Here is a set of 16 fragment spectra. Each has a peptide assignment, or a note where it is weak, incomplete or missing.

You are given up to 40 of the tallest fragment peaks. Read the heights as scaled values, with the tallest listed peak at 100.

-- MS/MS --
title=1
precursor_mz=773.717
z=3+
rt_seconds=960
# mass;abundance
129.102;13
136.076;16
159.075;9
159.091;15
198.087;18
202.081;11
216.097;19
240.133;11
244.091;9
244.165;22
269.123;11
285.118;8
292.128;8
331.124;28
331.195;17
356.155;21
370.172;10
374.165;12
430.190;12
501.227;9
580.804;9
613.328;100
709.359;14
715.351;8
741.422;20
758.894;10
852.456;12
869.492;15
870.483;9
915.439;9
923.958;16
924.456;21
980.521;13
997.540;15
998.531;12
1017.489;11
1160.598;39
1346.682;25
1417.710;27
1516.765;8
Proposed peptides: unassigned

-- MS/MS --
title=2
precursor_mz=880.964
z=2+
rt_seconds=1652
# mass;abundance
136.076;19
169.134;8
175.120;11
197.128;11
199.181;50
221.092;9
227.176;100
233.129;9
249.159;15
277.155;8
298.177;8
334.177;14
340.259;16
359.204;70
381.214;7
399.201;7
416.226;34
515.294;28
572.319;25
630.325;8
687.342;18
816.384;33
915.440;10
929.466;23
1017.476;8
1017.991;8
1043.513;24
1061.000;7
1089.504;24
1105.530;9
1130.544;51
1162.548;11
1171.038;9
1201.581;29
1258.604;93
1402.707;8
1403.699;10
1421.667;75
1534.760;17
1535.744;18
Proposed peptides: {"LLIYGASNLED(+57.02)GVPSR": "uncertain", "LLIYGASNLE(+57.02)DGVPSR": "outside chance"}
The site of the modification is ambiguous.
Annotated peaks for the leading candidate: [(175.120, "y1"), (359.204, "y3"), (515.294, "y5"), (687.342, "y6"), (816.384, "y7"), (929.466, "y8"), (1043.513, "y9"), (1130.544, "y10"), (1201.581, "y11"), (1258.604, "y12"), (1421.667, "y13"), (1534.760, "y14"), (227.176, "b2"), (340.259, "b3"), (199.181, "a2"), (169.134, "VP-CO internal"), (197.128, "VP internal"), (221.092, "YG internal"), (249.159, "IY-CO internal"), (277.155, "IY internal"), (334.177, "IYG internal"), (136.076, "imm(Y)")]

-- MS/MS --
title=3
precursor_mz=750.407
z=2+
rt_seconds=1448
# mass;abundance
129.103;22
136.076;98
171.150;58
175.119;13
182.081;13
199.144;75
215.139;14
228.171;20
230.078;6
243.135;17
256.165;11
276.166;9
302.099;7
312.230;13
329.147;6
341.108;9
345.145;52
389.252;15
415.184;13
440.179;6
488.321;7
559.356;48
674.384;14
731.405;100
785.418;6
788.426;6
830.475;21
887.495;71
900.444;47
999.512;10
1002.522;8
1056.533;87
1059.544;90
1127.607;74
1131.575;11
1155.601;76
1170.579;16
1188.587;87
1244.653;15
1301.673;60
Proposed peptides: {"VVIED(+57.02)GVGDAVLTR": "favoured"}
Annotated peaks: [(175.119, "y1"), (276.166, "y2"), (389.252, "y3"), (488.321, "y4"), (559.356, "y5"), (674.384, "y6"), (731.405, "y7"), (830.475, "y8"), (887.495, "y9"), (1059.544, "y10"), (1188.587, "y11"), (1301.673, "y12"), (199.144, "b2"), (312.230, "b3"), (1170.579, "y11-H2O"), (171.150, "a2"), (215.139, "LT internal"), (230.078, "D(+57.02)G internal"), (243.135, "IE internal"), (302.099, "ED(+57.02) internal"), (329.147, "D(+57.02)GV internal"), (415.184, "IED(+57.02) internal")]

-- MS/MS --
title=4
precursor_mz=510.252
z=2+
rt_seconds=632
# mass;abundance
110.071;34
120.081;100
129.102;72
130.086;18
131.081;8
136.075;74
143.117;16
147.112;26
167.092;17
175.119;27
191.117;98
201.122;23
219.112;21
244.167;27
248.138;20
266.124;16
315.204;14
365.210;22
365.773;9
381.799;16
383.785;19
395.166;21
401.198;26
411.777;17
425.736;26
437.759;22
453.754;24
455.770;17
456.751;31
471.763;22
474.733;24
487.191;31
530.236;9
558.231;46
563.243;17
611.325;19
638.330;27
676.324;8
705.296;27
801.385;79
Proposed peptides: {"AFYEH(+57.02)APK": "uncertain", "AFYE(+57.02)HAPK": "outside chance"}
The site of the modification is ambiguous.
Annotated peaks for the leading candidate: [(147.112, "y1"), (244.167, "y2"), (315.204, "y3"), (638.330, "y5"), (801.385, "y6"), (401.198, "y6++"), (474.733, "y7++"), (219.112, "b2"), (705.296, "b5"), (129.102, "y1-H2O"), (130.086, "y1-NH3"), (191.117, "a2"), (266.124, "H(+57.02)A internal"), (395.166, "EH(+57.02)A internal"), (487.191, "YEH(+57.02) internal"), (558.231, "YEH(+57.02)A internal"), (110.071, "imm(H)"), (120.081, "imm(F)"), (136.075, "imm(Y)")]

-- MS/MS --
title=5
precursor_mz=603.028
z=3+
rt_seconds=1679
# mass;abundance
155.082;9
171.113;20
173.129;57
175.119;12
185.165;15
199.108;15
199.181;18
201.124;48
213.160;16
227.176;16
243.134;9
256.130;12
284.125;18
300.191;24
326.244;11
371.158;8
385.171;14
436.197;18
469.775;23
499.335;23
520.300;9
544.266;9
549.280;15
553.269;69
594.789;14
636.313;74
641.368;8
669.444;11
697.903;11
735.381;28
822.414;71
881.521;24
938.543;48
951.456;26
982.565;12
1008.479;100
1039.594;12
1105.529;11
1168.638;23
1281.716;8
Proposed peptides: {"TVVILIETPD(+57.02)GIPVKR": "favoured"}
Annotated peaks: [(175.119, "y1"), (499.335, "y4"), (669.444, "y6"), (938.543, "y8"), (469.775, "y8++"), (1039.594, "y9"), (520.300, "y9++"), (1168.638, "y10"), (1281.716, "y11"), (641.368, "y11++"), (697.903, "y12++"), (201.124, "b2"), (300.191, "b3"), (173.129, "a2"), (326.244, "VIL internal"), (371.158, "TPD(+57.02) internal")]

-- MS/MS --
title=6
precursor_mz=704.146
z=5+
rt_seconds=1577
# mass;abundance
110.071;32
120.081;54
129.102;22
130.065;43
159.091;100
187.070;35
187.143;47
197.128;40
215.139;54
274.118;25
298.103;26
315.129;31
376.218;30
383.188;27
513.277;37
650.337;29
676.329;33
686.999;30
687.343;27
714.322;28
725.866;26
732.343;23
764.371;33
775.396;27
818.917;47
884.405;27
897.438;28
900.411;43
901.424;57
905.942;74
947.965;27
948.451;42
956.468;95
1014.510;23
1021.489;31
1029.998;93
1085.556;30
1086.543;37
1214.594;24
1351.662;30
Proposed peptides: {"LTVDTDSWLQGEIFTC(+71.04)SVVHEALHNHHTQK": "probable"}
Annotated peaks: [(376.218, "y3"), (513.277, "y4"), (650.337, "y5"), (764.371, "y6"), (901.424, "y7"), (1014.510, "y8"), (1085.556, "y9"), (1214.594, "y10"), (1351.662, "y11"), (676.329, "y11++"), (725.866, "y12++"), (775.396, "y13++"), (818.917, "y14++"), (905.942, "y15++"), (956.468, "y16++"), (1029.998, "y17++"), (686.999, "y17+++"), (1086.543, "y18++"), (215.139, "b2"), (732.343, "b7"), (129.102, "y1-H2O"), (884.405, "y7-NH3"), (897.438, "y15-NH3++"), (947.965, "y16-NH3++"), (1021.489, "y17-NH3++"), (197.128, "b2-H2O"), (714.322, "b7-H2O"), (900.411, "b8-H2O"), (187.143, "a2"), (187.070, "GE internal"), (274.118, "SW internal"), (315.129, "QGE internal"), (110.071, "imm(H)"), (120.081, "imm(F)"), (159.091, "imm(W)")]

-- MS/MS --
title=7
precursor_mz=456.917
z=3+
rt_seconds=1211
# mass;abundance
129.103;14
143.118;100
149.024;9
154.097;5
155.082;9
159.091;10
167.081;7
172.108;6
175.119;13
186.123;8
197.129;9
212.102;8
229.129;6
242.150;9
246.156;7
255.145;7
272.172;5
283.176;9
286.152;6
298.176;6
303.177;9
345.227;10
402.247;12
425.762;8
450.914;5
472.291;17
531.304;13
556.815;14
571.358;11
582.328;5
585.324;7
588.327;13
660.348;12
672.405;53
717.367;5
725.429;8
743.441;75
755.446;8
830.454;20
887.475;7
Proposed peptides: {"(+57.02)-QAPGKGLEWVAR": "uncertain", "QAPGKGLE(+57.02)WVAR": "outside chance"}
The site of the modification is ambiguous.
Annotated peaks for the leading candidate: [(175.119, "y1"), (246.156, "y2"), (345.227, "y3"), (531.304, "y4"), (660.348, "y5"), (830.454, "y7"), (556.815, "y10++"), (229.129, "a2"), (450.914, "prec-H2O+++"), (159.091, "imm(W)")]

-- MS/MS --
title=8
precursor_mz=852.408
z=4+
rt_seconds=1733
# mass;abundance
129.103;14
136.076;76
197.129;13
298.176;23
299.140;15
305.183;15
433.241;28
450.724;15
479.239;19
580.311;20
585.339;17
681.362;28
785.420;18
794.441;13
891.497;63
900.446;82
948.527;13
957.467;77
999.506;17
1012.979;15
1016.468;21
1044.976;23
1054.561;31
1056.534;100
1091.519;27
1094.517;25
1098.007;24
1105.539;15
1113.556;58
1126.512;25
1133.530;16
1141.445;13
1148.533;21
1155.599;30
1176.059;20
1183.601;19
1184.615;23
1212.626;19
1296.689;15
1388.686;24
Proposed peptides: {"ISRVEAEDVGVYYC(+57.02)MQQREYPYTFGGGTK picked at isotope +3": "probable"}
Annotated peaks: [(305.183, "y3"), (1016.468, "y26+++"), (585.339, "b5"), (785.420, "b7"), (900.446, "b8"), (450.724, "b8++"), (999.506, "b9"), (1056.534, "b10"), (1155.599, "b11"), (129.103, "y1-H2O"), (1148.533, "b19-H2O++"), (136.076, "imm(Y)")]

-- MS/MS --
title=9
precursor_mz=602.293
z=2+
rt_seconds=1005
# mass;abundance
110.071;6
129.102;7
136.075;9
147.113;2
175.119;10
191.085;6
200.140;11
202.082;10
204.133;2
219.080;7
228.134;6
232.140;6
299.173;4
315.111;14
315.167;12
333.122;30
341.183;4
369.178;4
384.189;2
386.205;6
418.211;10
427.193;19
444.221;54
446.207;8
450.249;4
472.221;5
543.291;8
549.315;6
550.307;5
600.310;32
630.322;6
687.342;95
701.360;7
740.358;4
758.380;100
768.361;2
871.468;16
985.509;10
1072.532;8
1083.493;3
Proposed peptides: {"MSNLASGVPD(+57.02)R": "favoured"}
Annotated peaks: [(175.119, "y1"), (444.221, "y3"), (543.291, "y4"), (600.310, "y5"), (687.342, "y6"), (758.380, "y7"), (871.468, "y8"), (985.509, "y9"), (1072.532, "y10"), (219.080, "b2"), (333.122, "b3"), (446.207, "b4"), (427.193, "y3-NH3"), (315.111, "b3-H2O"), (191.085, "a2"), (418.211, "a4"), (200.140, "NL-CO internal"), (202.082, "SN internal"), (228.134, "NL internal"), (299.173, "NLA internal"), (315.167, "SNL internal"), (341.183, "SGVP internal"), (369.178, "VPD(+57.02) internal"), (386.205, "SNLA internal")]

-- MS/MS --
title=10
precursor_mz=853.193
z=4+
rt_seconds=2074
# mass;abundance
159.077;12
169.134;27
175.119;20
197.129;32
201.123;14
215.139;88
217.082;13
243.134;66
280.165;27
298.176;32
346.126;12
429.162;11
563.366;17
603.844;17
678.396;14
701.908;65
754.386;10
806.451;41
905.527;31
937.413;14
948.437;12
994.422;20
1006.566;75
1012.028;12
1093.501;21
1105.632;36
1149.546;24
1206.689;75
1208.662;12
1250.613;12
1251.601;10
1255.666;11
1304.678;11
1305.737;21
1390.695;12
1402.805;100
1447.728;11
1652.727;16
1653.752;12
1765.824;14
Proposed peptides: {"LESEETIVLEAH(+57.02)DAQGDIPVTVTVQDFLKR": "outside chance", "LESEETIVLEAHDAQGD(+57.02)IPVTVTVQDFLKR": "outside chance", "LESEETIVLEAHD(+57.02)AQGDIPVTVTVQDFLKR": "outside chance", "LESEETIVLE(+57.02)AHDAQGDIPVTVTVQDFLKR": "outside chance"}
The site of the modification is ambiguous.
Annotated peaks for the leading candidate: [(175.119, "y1"), (563.366, "y4"), (678.396, "y5"), (806.451, "y6"), (905.527, "y7"), (1006.566, "y8"), (1105.632, "y9"), (1206.689, "y10"), (603.844, "y10++"), (1305.737, "y11"), (1402.805, "y12"), (701.908, "y12++"), (1304.678, "y23++"), (243.134, "b2"), (1390.695, "b12-H2O"), (215.139, "a2"), (169.134, "PV-CO internal"), (197.129, "PV internal"), (201.123, "VT internal"), (217.082, "ES internal"), (280.165, "PVT-H2O internal"), (298.176, "PVT internal"), (346.126, "ESE internal")]

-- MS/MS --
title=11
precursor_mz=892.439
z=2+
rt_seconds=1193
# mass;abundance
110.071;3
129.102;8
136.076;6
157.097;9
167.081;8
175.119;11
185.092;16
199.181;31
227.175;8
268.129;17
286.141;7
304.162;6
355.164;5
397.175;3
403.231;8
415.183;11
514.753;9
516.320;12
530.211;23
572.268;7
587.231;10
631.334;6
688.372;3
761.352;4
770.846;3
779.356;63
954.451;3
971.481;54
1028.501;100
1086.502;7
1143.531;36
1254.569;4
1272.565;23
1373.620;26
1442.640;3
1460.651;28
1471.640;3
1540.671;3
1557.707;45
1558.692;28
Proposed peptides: {"IIPSTED(+57.02)PNEDIVER": "uncertain", "IIPSTEDPNE(+57.02)DIVER": "outside chance", "IIPSTEDPNED(+57.02)IVER": "outside chance"}
The site of the modification is ambiguous.
Annotated peaks for the leading candidate: [(175.119, "y1"), (304.162, "y2"), (403.231, "y3"), (516.320, "y4"), (971.481, "y8"), (1143.531, "y9"), (572.268, "y9++"), (1272.565, "y10"), (1373.620, "y11"), (1460.651, "y12"), (1557.707, "y13"), (779.356, "y13++"), (227.175, "b2"), (954.451, "y8-NH3"), (1254.569, "y10-H2O"), (1442.640, "y12-H2O"), (1540.671, "y13-NH3"), (770.846, "y13-NH3++"), (199.181, "a2"), (157.097, "PS-CO internal"), (167.081, "PS-H2O internal"), (185.092, "PS internal"), (268.129, "PST-H2O internal"), (286.141, "PST internal"), (415.183, "PSTE internal"), (587.231, "PSTED(+57.02) internal")]

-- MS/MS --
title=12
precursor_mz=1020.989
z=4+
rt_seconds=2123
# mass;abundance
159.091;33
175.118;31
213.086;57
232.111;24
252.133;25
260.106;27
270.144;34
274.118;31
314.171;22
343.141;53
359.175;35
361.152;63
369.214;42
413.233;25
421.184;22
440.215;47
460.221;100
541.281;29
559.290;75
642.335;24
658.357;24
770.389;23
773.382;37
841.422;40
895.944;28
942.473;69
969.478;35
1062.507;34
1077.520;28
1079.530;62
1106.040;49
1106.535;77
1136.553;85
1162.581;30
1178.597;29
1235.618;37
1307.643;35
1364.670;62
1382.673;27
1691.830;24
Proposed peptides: {"VTC(+57.02)VVVDVSEDDPDVQISWFVNNVE(+57.02)VHTAQTQTHR": "uncertain", "VTC(+57.02)VVVDVSEDDPDVQISWFVNNVEVH(+57.02)TAQTQTHR": "outside chance"}
The site of the modification is ambiguous.
Annotated peaks for the leading candidate: [(175.118, "y1"), (541.281, "y4"), (642.335, "y5"), (770.389, "y6"), (841.422, "y7"), (942.473, "y8"), (1079.530, "y9"), (1178.597, "y10"), (1364.670, "y11"), (1691.830, "y14"), (895.944, "y15++"), (969.478, "y16++"), (1062.507, "y17++"), (1106.040, "y18++"), (1162.581, "y19++"), (361.152, "b3"), (460.221, "b4"), (559.290, "b5"), (658.357, "b6"), (773.382, "b7"), (343.141, "b3-H2O"), (213.086, "DP internal"), (232.111, "C(+57.02)V-CO internal"), (260.106, "C(+57.02)V internal"), (274.118, "SW internal"), (314.171, "VVD internal"), (359.175, "C(+57.02)VV internal"), (421.184, "SWF internal"), (440.215, "PDVQ internal"), (159.091, "imm(W)"), (1106.535, "y18++ isotope")]

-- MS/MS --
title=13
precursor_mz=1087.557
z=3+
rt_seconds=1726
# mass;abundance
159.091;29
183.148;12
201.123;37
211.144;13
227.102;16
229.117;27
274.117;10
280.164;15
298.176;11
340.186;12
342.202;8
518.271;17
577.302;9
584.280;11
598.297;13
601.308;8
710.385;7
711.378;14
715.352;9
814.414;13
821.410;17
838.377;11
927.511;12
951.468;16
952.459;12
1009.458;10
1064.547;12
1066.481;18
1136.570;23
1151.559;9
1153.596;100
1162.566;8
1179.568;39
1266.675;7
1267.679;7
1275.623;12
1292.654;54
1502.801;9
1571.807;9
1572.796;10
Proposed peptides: {"DILSSNNQHGILPLSWNIPE(+57.02)LVNMGQWK": "outside chance", "DILSSNNQHGILPLSWNIPELVNM(+57.02)GQWK": "outside chance"}
The site of the modification is ambiguous.
Annotated peaks for the leading candidate: [(518.271, "y4"), (229.117, "b2"), (342.202, "b3"), (1009.458, "b9"), (1066.481, "b10"), (1179.568, "b11"), (1292.654, "b12"), (1502.801, "b14"), (1275.623, "b12-NH3"), (1571.807, "b15-H2O"), (1572.796, "b15-NH3"), (201.123, "a2"), (183.148, "LP-CO internal"), (211.144, "LP internal"), (274.117, "SW internal"), (280.164, "PLS-H2O internal"), (298.176, "PLS internal"), (598.297, "PLSWN internal"), (711.378, "PLSWNI internal"), (159.091, "imm(W)")]

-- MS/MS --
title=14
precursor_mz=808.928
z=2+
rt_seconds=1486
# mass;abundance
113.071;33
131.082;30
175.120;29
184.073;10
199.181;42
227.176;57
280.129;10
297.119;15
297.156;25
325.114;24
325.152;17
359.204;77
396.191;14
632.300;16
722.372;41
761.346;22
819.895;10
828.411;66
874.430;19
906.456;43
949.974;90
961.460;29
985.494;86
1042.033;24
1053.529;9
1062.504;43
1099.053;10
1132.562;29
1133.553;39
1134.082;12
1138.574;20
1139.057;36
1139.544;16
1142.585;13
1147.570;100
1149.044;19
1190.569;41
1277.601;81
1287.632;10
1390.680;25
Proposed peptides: {"LLISGATSLETGDPSR": "favoured"}
Annotated peaks: [(175.120, "y1"), (359.204, "y3"), (632.300, "y6"), (761.346, "y7"), (874.430, "y8"), (961.460, "y9"), (1062.504, "y10"), (1133.553, "y11"), (1190.569, "y12"), (1277.601, "y13"), (1390.680, "y14"), (227.176, "b2"), (199.181, "a2")]

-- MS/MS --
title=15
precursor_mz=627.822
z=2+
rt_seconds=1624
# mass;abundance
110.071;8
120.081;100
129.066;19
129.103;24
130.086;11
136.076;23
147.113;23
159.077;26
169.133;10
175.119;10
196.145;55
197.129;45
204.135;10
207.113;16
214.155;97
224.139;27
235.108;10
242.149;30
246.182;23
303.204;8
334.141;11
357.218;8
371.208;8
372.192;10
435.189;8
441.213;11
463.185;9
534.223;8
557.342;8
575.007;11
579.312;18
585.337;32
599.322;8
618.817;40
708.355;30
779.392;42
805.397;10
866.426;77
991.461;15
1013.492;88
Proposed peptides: {"QIFSAEFE(+57.02)VK": "favoured"}
Annotated peaks: [(147.113, "y1"), (246.182, "y2"), (579.312, "y4"), (708.355, "y5"), (779.392, "y6"), (866.426, "y7"), (1013.492, "y8"), (242.149, "b2"), (129.103, "y1-H2O"), (130.086, "y1-NH3"), (224.139, "b2-H2O"), (371.208, "b3-H2O"), (372.192, "b3-NH3"), (214.155, "a2"), (618.817, "prec-H2O++"), (159.077, "SA internal"), (207.113, "FS-CO internal"), (235.108, "FS internal"), (334.141, "FE(+57.02) internal"), (435.189, "FSAE internal"), (463.185, "EFE(+57.02) internal"), (120.081, "imm(F)")]

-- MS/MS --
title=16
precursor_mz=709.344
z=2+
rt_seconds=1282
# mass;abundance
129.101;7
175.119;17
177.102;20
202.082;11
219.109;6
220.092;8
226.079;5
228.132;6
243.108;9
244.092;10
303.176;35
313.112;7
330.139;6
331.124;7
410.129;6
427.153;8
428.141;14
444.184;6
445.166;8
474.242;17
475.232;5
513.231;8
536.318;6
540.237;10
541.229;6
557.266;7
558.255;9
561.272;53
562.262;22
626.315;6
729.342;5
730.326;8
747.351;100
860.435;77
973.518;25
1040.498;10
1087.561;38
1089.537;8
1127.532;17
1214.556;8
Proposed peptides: {"SN(+0.98)QNLLWSGNQR": "favoured", "SNQ(+0.98)NLLWSGNQR": "outside chance"}
The site of the modification is ambiguous.
Annotated peaks for the leading candidate: [(175.119, "y1"), (303.176, "y2"), (474.242, "y4"), (561.272, "y5"), (747.351, "y6"), (860.435, "y7"), (973.518, "y8"), (1087.561, "y9"), (331.124, "b3"), (445.166, "b4"), (558.255, "b5"), (729.342, "y6-H2O"), (730.326, "y6-NH3"), (313.112, "b3-H2O"), (427.153, "b4-H2O"), (428.141, "b4-NH3"), (540.237, "b5-H2O"), (541.229, "b5-NH3"), (228.132, "NL internal"), (243.108, "QN internal"), (244.092, "N(+0.98)Q internal")]

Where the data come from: Peptides were generated by digestion with trypsin. Acquisition: HCD on Orbitrap Fusion Lumos.